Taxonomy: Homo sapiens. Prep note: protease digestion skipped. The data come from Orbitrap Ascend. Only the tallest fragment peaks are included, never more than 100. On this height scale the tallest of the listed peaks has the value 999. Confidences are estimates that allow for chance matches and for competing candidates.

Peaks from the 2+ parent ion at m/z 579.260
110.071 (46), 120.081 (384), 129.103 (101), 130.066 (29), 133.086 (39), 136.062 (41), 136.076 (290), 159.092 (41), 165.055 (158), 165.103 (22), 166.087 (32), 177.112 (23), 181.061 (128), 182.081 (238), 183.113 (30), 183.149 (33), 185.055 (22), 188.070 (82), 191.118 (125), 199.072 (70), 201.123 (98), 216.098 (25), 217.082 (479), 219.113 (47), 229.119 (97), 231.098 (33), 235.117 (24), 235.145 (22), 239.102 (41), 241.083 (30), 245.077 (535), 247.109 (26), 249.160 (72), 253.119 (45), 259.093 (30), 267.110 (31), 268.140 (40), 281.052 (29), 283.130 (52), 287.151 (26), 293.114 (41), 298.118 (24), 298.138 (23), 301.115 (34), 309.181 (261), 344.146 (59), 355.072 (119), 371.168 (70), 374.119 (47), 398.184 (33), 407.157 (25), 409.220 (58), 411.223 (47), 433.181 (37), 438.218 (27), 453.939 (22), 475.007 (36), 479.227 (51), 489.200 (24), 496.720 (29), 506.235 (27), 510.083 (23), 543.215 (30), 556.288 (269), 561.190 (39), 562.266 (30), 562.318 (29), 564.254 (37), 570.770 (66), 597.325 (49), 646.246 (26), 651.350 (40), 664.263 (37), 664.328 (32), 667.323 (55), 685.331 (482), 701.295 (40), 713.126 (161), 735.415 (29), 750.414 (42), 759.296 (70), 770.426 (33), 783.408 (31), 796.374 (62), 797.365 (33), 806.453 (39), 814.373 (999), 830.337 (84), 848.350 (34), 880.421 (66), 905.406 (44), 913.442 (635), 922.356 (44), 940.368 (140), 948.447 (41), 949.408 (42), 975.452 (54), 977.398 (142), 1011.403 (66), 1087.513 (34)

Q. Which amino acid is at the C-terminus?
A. That is tyrosine (Y).

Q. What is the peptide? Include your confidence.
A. DEVEEFRAY (99%)

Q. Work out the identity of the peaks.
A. immonium F at 120.08; immonium Y at 136.08; y1 at 182.08; EV-28 internal at 201.12; a2 at 217.08; EV internal at 229.12; EE-28 internal at 231.10; EE-18 internal at 241.08; b2 at 245.08; y2 at 253.12; EE internal at 259.09; b3 at 344.15; y3 at 409.22; y4 at 556.29; EEFR internal at 562.27; y5-18 at 667.32; y5 at 685.33; y6 at 814.37; b7 at 905.41; y7 at 913.44

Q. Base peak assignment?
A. m/z 814.373 is identified as y6, representing the last 6 residues (EEFRAY), charge 1+.